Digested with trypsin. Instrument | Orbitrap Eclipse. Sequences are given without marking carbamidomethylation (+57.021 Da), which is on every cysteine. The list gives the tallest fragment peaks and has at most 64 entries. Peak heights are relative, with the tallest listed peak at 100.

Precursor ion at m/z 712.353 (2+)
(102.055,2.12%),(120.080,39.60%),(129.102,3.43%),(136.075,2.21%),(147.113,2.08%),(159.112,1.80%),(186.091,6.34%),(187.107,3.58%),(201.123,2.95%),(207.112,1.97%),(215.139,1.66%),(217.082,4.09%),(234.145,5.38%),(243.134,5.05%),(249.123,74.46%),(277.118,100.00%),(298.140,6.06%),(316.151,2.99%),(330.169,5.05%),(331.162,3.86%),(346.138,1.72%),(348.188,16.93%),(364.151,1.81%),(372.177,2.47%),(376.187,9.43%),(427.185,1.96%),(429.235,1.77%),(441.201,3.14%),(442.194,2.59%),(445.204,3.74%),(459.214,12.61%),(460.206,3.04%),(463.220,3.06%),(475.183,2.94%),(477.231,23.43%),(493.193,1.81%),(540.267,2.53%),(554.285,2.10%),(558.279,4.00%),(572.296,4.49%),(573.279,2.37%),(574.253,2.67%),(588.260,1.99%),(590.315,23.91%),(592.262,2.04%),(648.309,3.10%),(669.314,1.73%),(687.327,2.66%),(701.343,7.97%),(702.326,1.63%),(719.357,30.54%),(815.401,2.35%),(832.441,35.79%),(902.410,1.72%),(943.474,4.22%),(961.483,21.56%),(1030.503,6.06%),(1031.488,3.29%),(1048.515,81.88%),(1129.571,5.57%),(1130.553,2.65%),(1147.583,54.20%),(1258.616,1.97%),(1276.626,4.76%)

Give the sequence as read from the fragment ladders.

The neutral mass is 1422.691 Da for the 2+ precursor at m/z 712.353.

From the C-terminus, the y series, with water plus one proton (19.018) as its origin:
y1 147.113: +128.095 = K
y2 234.145: +87.032 = S
y3 348.188: +114.043 = N
y4 477.231: +129.043 = E
y5 590.315: +113.084 = L/I
y6 719.357: +129.042 = E
y7 832.441: +113.084 = L/I
y8 961.483: +129.042 = E
y9 1048.515: +87.032 = S
y10 1147.583: +99.068 = V
y11 1276.626: +129.043 = E
From the last y ion up to MH+: 147.07 = F

b series, read from the N-terminus, beginning at a proton (1.007):
b2 277.118: +276.111 = perhaps E + F (order unknown)
b3 376.187: +99.069 = V
b4 463.220: +87.033 = S
b5 592.262: +129.042 = E

The matching sequence is FEVSELEIENSK, which has a calculated mass of 1422.688 Da. Caveat: nothing in these steps tells L from I.

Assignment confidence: 99%
Ions assigned:
102.055	imm(E)
120.080	imm(F)
129.102	y1-H2O
147.113	y1
159.112	int. VS-CO
187.107	int. VS
215.139	int. EL-CO
217.082	int. SE
234.145	y2
243.134	int. EL
249.123	a2
277.118	b2
298.140	int. EVS-H2O
316.151	int. EVS
330.169	int. SEL
331.162	y3-NH3
348.188	y3
372.177	int. ELE
376.187	b3
429.235	int. VSEL
445.204	b4-H2O
460.206	y4-NH3
463.220	b4
477.231	y4
574.253	b5-H2O
590.315	y5
592.262	b5
701.343	y6-H2O
702.326	y6-NH3
719.357	y6
832.441	y7
943.474	y8-H2O
961.483	y8
1030.503	y9-H2O
1031.488	y9-NH3
1048.515	y9
1129.571	y10-H2O
1130.553	y10-NH3
1147.583	y10
1258.616	y11-H2O
1276.626	y11